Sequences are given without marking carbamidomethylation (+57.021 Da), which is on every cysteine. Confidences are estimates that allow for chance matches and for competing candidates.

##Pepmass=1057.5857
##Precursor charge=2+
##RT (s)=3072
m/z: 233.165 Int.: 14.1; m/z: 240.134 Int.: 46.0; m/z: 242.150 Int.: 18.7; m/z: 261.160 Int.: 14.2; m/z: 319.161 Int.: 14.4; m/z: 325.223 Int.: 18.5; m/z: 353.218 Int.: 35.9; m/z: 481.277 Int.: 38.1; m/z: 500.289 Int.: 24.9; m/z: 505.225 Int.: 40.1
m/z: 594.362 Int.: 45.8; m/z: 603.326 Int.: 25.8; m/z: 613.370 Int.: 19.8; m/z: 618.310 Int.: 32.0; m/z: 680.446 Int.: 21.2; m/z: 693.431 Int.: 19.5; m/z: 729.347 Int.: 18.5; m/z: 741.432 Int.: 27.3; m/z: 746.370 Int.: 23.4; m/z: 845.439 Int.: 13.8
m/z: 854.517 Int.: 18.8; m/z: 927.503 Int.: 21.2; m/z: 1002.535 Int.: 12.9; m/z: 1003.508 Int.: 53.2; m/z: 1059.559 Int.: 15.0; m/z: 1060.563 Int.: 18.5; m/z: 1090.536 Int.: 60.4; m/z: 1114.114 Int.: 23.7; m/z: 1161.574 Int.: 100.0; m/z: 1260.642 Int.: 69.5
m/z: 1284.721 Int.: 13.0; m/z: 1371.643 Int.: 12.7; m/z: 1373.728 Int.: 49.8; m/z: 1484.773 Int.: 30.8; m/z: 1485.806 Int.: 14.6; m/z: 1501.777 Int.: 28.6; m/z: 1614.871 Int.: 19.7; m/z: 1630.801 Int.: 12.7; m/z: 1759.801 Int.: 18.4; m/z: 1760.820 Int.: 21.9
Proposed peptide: IFPAALQLVASGTVQLGEN[Deamidated]GK, probability 99%
Mods: deamidation on N19
Chemical formula: C95H156N24O30
Monoisotopic mass: 2113.1419 Da
Intensity explained: 78%
From protein: Trifunctional purine biosynthetic protein adenosine-3 (GART, P22102)
Location: 983-1003
Taxon: Homo sapiens
Observed mass: 2113.157 Da
Order not fixed by the main ion series: I1-F2, P3-A5, G12-T13, G17-E18, N19-K21
Interpreted peaks: 233.165: a2 | 240.134: int PAA | 242.150: int LQ | 261.160: b2 | 319.161: y3 | 353.218: int PAAL | 481.277: int PAALQ | 500.289: b5 | 505.225: y5 | 594.362: int PAALQL | 613.370: b6 | 618.310: y6 | 729.347: y7-NH3 | 741.432: b7 | 746.370: y7 | 845.439: y8 | 854.517: b8 | 927.503: y19++ | 1003.508: y10 | 1090.536: y11 | 1161.574: y12 | 1260.642: y13 | 1373.728: y14 | 1484.773: y15-NH3 | 1501.777: y15 | 1614.871: y16

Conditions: The sample derives from Homo sapiens. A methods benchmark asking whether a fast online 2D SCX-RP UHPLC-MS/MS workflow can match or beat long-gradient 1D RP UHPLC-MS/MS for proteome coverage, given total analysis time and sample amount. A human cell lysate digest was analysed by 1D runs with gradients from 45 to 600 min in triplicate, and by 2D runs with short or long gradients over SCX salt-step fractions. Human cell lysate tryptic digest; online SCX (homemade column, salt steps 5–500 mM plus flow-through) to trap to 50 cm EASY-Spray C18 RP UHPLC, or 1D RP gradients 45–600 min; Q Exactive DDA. Recorded for this sample: run type: fraction series; material: cell lysate tryptic digest; method: 2D SCX-RP UHPLC-MS/MS, short gradients; fraction: SCX 20 mM salt step. Proteolysis was carried out with trypsin. MS/MS fragmentation: HCD.